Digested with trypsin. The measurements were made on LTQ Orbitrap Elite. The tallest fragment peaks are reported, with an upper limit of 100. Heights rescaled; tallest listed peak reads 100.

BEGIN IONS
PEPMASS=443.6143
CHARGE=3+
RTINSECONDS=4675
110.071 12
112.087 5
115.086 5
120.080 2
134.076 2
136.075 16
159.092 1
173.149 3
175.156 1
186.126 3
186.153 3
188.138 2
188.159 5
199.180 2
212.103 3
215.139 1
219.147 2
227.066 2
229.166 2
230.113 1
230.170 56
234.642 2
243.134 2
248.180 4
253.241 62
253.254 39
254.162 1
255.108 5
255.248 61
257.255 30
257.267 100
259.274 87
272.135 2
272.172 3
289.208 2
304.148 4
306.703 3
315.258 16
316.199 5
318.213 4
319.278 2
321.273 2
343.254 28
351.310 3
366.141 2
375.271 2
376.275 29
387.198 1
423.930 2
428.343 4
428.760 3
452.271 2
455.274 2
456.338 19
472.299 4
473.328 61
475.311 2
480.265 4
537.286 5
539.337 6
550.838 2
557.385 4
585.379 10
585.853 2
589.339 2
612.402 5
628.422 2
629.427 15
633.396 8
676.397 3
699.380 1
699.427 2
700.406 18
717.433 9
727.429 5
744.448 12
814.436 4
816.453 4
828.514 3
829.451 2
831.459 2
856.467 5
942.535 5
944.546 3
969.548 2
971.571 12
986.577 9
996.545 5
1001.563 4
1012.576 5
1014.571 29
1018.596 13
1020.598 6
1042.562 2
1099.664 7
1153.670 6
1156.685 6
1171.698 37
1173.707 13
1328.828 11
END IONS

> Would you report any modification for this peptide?
Yes. To be listed: a TMT 6/10/11-plex tag on the N-terminus and a TMT 6/10/11-plex tag on K7.

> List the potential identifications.
  [TMT6plex]-LIEDRPK[TMT6plex] - firm

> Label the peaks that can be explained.
Imm-R-NH3 (112.087); cleaved tag (230.170); y3-NH3++ (306.703); a1 (315.258); b1 (343.254); y1 (376.275); a2 (428.343); b5++ (428.760); b2 (456.338); y2 (473.328); a3 (557.385); b3 (585.379); y3-NH3 (612.402); y3 (629.427); b4 (700.406); y4-NH3 (727.429); y4 (744.448); y5-NH3 (856.467); y6-NH3 (969.548); y6 (986.577); p (1328.828)

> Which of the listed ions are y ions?
y1, y2, y3, y4 and y6.

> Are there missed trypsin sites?
No missed sites.

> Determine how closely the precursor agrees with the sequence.
The deviation from the calculated m/z of 443.6149 is -1.4 ppm.

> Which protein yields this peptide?
Splicing factor, arginine/serine-rich 4/5/6 (MGAL_10B087037, A0A8B6FSC3), residues 226 to 232; the same sequence is also encoded elsewhere (other genes: 2).